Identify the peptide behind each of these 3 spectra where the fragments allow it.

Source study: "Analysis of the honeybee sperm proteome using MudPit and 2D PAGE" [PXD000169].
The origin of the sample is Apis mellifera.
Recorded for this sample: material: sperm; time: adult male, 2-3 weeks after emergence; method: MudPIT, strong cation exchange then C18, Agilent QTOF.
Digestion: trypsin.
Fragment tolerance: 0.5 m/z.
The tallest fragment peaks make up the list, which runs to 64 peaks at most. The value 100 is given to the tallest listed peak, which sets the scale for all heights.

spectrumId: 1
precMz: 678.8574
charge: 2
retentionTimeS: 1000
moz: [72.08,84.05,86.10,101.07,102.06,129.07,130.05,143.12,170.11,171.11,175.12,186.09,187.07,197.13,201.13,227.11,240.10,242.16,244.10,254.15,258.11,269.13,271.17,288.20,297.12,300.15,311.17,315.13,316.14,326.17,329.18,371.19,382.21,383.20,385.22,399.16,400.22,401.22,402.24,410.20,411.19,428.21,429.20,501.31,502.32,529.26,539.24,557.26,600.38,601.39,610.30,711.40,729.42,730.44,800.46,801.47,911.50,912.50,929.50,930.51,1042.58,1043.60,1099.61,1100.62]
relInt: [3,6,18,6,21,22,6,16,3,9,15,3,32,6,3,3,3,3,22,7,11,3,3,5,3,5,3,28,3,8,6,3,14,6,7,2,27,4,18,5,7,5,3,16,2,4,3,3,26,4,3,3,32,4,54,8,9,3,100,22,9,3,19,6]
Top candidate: none found

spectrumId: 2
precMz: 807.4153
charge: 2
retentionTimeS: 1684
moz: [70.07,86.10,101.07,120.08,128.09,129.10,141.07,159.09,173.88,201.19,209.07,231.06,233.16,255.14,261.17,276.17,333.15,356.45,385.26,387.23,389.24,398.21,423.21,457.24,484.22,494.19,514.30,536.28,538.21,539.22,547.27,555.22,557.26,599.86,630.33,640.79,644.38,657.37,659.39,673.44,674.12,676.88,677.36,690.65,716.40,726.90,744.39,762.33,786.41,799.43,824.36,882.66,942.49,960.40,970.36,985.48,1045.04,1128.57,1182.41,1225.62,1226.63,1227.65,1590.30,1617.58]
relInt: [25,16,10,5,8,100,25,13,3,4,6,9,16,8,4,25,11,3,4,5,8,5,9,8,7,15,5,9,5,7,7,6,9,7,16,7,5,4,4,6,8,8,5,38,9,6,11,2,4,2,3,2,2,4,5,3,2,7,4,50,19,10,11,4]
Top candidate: KTASESGPDPSAPITR
Confidence: doubtful
Labelled peaks:
| m/z | ion |
|---|---|
| 70.07 | P immonium |
| 86.10 | L/I immonium |
| 101.07 | a1 |
| 276.17 | y2 |
| 389.24 | y3 |
| 539.22 | y5-H2O |
| 557.26 | y5 |
| 657.37 | y13(2+) |
| 942.49 | a10 |
| 970.36 | b10 |
| 1128.57 | b12 |
| 1225.62 | b13 |

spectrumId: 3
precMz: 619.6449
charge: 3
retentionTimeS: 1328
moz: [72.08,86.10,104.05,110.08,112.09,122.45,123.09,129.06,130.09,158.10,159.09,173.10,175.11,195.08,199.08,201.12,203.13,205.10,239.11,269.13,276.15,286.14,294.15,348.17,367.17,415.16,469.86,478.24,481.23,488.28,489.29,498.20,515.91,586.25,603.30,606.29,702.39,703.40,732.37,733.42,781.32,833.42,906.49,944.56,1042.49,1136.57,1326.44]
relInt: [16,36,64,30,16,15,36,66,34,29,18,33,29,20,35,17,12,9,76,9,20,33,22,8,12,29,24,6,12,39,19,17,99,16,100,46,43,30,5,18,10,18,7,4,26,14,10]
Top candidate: AANIKM[+15.9949]ALDDFFIDTR
Confidence: tentative
Labelled peaks:
| m/z | ion |
|---|---|
| 72.08 | b2(2+) |
| 86.10 | L/I immonium |
| 129.06 | b3(2+) |
| 158.10 | y1-NH3 |
| 175.11 | y1 |
| 239.11 | b3-H2O |
| 276.15 | y2 |
| 415.16 | b8(2+) |
| 481.23 | b5-NH3 |
| 498.20 | b5 |
| 781.32 | y6-NH3 |
| 944.56 | b9 |
| 1042.49 | b10-NH3 |